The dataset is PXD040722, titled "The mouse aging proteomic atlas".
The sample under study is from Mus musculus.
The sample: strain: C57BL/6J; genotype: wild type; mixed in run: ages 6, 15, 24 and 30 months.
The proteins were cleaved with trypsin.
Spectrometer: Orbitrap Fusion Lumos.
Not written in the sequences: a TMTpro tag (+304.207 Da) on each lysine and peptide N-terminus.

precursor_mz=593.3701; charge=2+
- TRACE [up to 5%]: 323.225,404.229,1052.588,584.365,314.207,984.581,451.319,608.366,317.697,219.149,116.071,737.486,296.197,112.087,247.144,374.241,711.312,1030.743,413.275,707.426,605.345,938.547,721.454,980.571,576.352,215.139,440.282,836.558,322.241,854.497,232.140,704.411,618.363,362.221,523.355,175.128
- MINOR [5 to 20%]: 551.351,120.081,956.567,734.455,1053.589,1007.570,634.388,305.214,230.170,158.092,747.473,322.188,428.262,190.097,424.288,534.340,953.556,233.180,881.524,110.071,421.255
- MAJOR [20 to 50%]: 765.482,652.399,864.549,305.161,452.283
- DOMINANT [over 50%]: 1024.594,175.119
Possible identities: {"FVTLVFR": "99%"}
Modified residues: only the fixed ones
Monoisotopic mass: 1184.7242 Da
Mass error: +1.2 ppm
Share of listed intensity explained: 61%
Backbone bonds with an ion: 6 of 6
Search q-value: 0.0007
From protein: Prostatic acid phosphatase (Acp3, Q8CE08)
Location: 36-42
Neutral mass: 1184.726 Da
Marked peaks: 175.119 = y(1), 765.482 = b(4), 652.399 = b(3), 864.549 = b(5), 305.161 = y(2)-NH3, 452.283 = b(1), 551.351 = b(2), 120.081 = F immonium, 734.455 = y(6), 634.388 = b(3)-H2O, 305.214 = cleaved tag, 158.092 = y(1)-NH3, 747.473 = b(4)-H2O, 322.188 = y(2), 424.288 = a(1), 534.340 = y(4), 421.255 = y(3), 404.229 = y(3)-NH3, 584.365 = parent-H2O++, 314.207 = int VTL, 219.149 = int VF-CO, 737.486 = a(4), 296.197 = int VTL-H2O, 112.087 = R-NH3 immonium, 247.144 = int VF, 413.275 = int VTLV, 215.139 = int TL, 836.558 = a(5), 618.363 = y(5)-NH3, 523.355 = a(2)